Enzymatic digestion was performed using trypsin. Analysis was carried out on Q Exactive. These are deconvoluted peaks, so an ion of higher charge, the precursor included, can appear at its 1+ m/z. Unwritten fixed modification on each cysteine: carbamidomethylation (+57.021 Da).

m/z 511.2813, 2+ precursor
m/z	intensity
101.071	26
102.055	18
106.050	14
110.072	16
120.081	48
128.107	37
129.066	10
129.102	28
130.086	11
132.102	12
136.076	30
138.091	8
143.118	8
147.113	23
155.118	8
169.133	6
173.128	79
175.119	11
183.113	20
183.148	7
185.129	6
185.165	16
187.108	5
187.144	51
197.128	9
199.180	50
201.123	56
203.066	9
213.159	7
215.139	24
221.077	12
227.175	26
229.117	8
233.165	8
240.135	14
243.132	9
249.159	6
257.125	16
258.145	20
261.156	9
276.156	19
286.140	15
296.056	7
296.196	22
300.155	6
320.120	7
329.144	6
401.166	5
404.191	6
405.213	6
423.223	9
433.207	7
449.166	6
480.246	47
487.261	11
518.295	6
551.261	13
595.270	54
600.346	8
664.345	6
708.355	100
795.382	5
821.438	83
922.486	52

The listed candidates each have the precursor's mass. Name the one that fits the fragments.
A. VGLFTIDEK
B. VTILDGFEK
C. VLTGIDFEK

VTILDGFEK, listed as B. For the b and y ions, the match counts are 4 for A, 9 for B and 7 for C.

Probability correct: 99%
Interpreted peaks: [(147.113, "y1+ +K"), (276.156, "y2+ +E"), (423.223, "y3+ +F"), (480.246, "y4+ +G"), (595.270, "y5+ +D"), (708.355, "y6+ +L"), (821.438, "y7+ +I"), (922.486, "y8+ +T"), (201.123, "b2+ +VT"), (129.102, "y1-H2O+"), (130.086, "y1-NH3+"), (258.145, "y2-H2O+"), (405.213, "y3-H2O+"), (183.113, "b2-H2O+"), (296.196, "b3-H2O+"), (173.128, "a2+"), (187.144, "internal-TI-CO"), (197.128, "internal-TI-H2O"), (199.180, "internal-IL-CO"), (215.139, "internal-TI"), (227.175, "internal-IL"), (229.117, "internal-LD"), (286.140, "internal-LDG"), (433.207, "internal-LDGF"), (449.166, "internal-DGFE"), (102.055, "E immonium"), (120.081, "F immonium")]